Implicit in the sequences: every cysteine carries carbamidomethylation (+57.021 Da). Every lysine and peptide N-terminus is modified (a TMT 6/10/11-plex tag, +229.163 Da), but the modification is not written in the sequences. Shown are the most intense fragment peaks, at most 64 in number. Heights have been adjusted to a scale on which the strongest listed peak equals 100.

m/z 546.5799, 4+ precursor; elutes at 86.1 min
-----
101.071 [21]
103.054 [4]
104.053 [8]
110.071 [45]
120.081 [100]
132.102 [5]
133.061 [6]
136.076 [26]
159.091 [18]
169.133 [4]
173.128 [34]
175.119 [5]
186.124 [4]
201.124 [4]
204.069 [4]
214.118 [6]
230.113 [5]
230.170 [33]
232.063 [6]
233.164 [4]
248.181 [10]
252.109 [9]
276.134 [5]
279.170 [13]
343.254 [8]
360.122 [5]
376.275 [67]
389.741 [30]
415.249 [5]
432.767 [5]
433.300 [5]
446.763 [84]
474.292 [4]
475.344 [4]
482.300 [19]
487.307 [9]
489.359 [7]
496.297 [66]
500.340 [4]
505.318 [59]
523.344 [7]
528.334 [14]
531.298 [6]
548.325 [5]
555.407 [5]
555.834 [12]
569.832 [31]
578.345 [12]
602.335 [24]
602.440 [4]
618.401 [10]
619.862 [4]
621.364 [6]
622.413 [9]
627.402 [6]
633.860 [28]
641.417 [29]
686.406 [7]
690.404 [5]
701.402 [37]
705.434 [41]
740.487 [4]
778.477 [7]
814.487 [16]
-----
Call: ANLIHNVFQLVSIEK
Probability: 99%
Elemental formula: C95[13C]8H169N23[15N]2O26 | Theoretical neutral mass: 2182.2880 Da | Error: +1.2 ppm | Matched intensity: 69% | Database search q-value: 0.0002
Marked peaks:
120.081: Imm-F
446.763: b6(2+)
376.275: y1
496.297: b7(2+)
505.318: y2
110.071: Imm-H
705.434: y4
173.128: internal SI-CO
230.170: intact tag
569.832: b8(2+)
389.741: b5(2+)
641.417: b4
633.860: b9(2+)
101.071: Imm-Q
528.334: b3
618.401: y3
487.307: y2-H2O
252.109: internal HN
778.477: b5
214.118: internal NV
690.404: b10(2+)
276.134: internal FQ
415.249: b2
186.124: internal NV-CO
201.124: internal SI
500.340: a3

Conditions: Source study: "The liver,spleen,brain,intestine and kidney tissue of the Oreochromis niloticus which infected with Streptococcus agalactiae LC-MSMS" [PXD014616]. The biological source of the sample is Oreochromis niloticus niloticus. The sample: fraction: 10. Proteolysis was carried out with trypsin. The instrument in this experiment was Q Exactive; ions were fragmented by HCD.